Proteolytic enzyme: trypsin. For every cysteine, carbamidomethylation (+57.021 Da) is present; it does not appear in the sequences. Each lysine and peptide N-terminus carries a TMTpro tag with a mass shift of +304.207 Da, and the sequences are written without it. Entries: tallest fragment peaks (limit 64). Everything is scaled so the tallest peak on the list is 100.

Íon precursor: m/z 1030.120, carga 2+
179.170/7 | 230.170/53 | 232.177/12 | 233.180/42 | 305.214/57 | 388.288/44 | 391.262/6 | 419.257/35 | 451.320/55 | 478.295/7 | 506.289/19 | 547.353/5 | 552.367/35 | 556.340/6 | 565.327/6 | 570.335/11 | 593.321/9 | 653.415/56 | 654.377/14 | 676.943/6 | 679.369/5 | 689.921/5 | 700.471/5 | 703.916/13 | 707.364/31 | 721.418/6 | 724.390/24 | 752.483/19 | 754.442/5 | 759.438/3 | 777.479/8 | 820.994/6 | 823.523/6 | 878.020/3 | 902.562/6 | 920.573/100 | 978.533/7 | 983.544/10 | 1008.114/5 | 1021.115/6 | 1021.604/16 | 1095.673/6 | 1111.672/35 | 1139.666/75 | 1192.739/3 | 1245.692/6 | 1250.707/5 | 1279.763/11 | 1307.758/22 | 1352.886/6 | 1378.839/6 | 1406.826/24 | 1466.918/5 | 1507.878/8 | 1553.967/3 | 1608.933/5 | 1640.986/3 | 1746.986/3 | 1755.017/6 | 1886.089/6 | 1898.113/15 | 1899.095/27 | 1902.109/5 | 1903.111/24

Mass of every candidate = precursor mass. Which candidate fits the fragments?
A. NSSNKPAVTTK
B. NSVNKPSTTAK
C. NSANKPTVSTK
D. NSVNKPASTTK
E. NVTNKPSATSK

Answer: A
Count of matched b and y ions: 25 for A, 8 for B, 11 for C, 14 for D and 5 for E.

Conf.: very high
Matched peaks:
mz,ion
451.320,y1
552.367,y2
653.415,y3
752.483,y4
823.523,y5
920.573,y6
1352.886,y7
676.943,y7(2+)
1466.918,y8
777.479,y9(2+)
1640.986,y10
820.994,y10(2+)
419.257,b1
506.289,b2
593.321,b3
707.364,b4
1139.666,b5
570.335,b5(2+)
1307.758,b7
654.377,b7(2+)
1406.826,b8
703.916,b8(2+)
1507.878,b9
754.442,b9(2+)
1608.933,b10
902.562,y6-H2O
391.262,a1
478.295,a2
565.327,a3
679.369,a4
1111.672,a5
1279.763,a7
1021.115,precursor-H2O(2+)
1021.604,precursor-NH3(2+)
547.353,internal-NK
700.471,internal-KPAV
721.418,internal-SSNK
305.214,intact tag